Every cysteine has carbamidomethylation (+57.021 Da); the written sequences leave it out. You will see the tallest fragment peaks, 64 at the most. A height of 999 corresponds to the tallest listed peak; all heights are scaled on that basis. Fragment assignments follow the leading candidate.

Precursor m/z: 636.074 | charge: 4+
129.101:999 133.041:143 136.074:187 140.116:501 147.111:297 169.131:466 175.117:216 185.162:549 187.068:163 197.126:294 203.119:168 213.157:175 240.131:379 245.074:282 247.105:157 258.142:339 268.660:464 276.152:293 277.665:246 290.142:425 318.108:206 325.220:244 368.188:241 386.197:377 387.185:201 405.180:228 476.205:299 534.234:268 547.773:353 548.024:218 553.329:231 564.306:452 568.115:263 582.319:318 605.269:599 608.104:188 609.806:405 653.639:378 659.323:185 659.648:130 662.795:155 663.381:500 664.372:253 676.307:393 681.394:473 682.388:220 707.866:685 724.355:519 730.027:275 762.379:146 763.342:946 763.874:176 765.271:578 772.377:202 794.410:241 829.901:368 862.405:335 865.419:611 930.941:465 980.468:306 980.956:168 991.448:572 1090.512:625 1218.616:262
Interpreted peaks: 129.101 = y1-H2O, 763.342 = y7, 707.866 = y13^2, 1090.512 = y10, 865.419 = y16^2, 605.269 = y5, 991.448 = y9, 663.381 = b6-H2O, 169.131 = int. PV-CO, 930.941 = y17^2, 564.306 = b5-H2O, 609.806 = y11^2, 676.307 = y6, 240.131 = b2-H2O, 386.197 = b3, 829.901 = y15^2, 258.142 = b2, 862.405 = y8, 582.319 = b5, 980.468 = y18^2, 147.111 = y1, 197.126 = int. PV, 276.152 = y2, 245.074 = int. DE, 534.234 = y4, 1218.616 = y11, 325.220 = int. PVK, 368.188 = b3-H2O, 794.410 = b7-H2O, 553.329 = int. PVKVE, 318.108 = int. MAD, 387.185 = y3-H2O, 763.874 = y14-NH3^2, 187.068 = int. AD
Sequence: EKQPVVMADEPVKVEVSAAEEEK
Assignment confidence: 99%
Modifications: none
Intensity explained: 62%
Bond coverage: 17 of 22
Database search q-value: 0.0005

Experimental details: RNA-centric pull-down of plant proteins with RNA fragment baits; proteomic LC-MS/MS on an Orbitrap Exploris 480. Conditions of this sample: organism: Nicotiana benthamiana. enzyme=trypsin. MS2 spectra: HCD, acquired on Orbitrap Exploris 480.